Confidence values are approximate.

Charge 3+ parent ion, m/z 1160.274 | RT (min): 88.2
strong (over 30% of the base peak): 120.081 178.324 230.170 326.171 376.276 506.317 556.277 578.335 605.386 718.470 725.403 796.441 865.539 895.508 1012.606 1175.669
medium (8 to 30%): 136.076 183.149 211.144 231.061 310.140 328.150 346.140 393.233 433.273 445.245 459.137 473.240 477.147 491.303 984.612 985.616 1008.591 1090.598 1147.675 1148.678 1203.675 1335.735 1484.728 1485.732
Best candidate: (tmt)-YLVLFFYPLDFTFVC(mmts)PTEIVAFSDK(tmt)
Conf.: high, 99%
Chemical formula: C165[13C]8H250N28[15N]2O41S2; Monoisotopic mass: 3477.8050 Da; Backbone bonds with an ion: 16 of 24; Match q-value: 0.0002; Observed mass: 3477.800 Da
Assigned peaks:
1012.606  b6
718.470  b4
865.539  b5
326.171  internal PLD
1175.669  b7
376.276  y1
120.081  immonium F
605.386  b3
230.170  intact tag
796.441  y5
895.508  y6
725.403  y4
578.335  y3
506.317  b2
136.076  immonium Y
491.303  y2
1335.735  y10
183.149  internal PL-CO
1008.591  y7
393.233  b1
1485.732  y11+i
310.140  internal PTE-H2O
328.150  internal PTE
984.612  a6
1484.728  y11
1148.678  a7+i
211.144  internal PL
473.240  internal PLDF
1147.675  a7
477.147  internal C(mmts)PTE

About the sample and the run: The specimen is from Mus musculus. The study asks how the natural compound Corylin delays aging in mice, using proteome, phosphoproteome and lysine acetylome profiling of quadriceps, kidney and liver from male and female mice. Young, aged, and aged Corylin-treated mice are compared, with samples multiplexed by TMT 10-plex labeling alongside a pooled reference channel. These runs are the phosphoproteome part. Sample details: strain: C57BL/6J; material: quadriceps muscle; extract: TiO2 phosphopeptide enrichment (acetyl-lysine flow-through); sex: male; mixed groups: young, aged, aged + Corylin, pooled reference. The peptides come from proteins digested with trypsin. Instrument for these spectra: Orbitrap Fusion Lumos.